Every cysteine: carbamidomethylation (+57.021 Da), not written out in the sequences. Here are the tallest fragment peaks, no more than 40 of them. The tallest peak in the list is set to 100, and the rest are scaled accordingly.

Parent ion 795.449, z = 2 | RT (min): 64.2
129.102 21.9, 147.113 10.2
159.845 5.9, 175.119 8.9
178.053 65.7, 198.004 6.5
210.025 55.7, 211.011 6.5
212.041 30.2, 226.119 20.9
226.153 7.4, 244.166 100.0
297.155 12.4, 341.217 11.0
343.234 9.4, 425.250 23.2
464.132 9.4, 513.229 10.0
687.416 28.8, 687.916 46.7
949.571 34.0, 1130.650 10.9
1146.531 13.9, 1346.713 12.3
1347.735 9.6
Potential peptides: {"SEPQAKPEAPLVVPK": "good"}
Share of listed intensity explained: 53%
Backbone bonds with an ion: 6 of 14
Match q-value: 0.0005
Protein: POTRA domain-containing protein (PA4624, Q9HVG7)
Species: Pseudomonas aeruginosa
Neutral mass: 1588.883 Da
Order not fixed by the main ion series: S1-E2, P3-A5, P7-V12
Peak annotations:
129.102 21.9 <y1-H2O>, 147.113 10.2 <y1>
159.845 5.9 <none>, 175.119 8.9 <none>
178.053 65.7 <none>, 198.004 6.5 <none>
210.025 55.7 <none>, 211.011 6.5 <none>
212.041 30.2 <none>, 226.119 20.9 <none>
226.153 7.4 <y2-H2O>, 244.166 100.0 <y2>
297.155 12.4 <PQA internal>, 341.217 11.0 <none>
343.234 9.4 <y3>, 425.250 23.2 <PQAK internal>
464.132 9.4 <none>, 513.229 10.0 <b5>
687.416 28.8 <y13^2+>, 687.916 46.7 <y13^2+ isotope>
949.571 34.0 <y9>, 1130.650 10.9 <none>
1146.531 13.9 <none>, 1346.713 12.3 <none>
1347.735 9.6 <none>

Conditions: The sample was obtained from Pseudomonas aeruginosa PAO1. Sample details: strain: PAO1; material: cell lysate; medium: iron-starvation medium. The protease used was trypsin. Instrument | Q Exactive.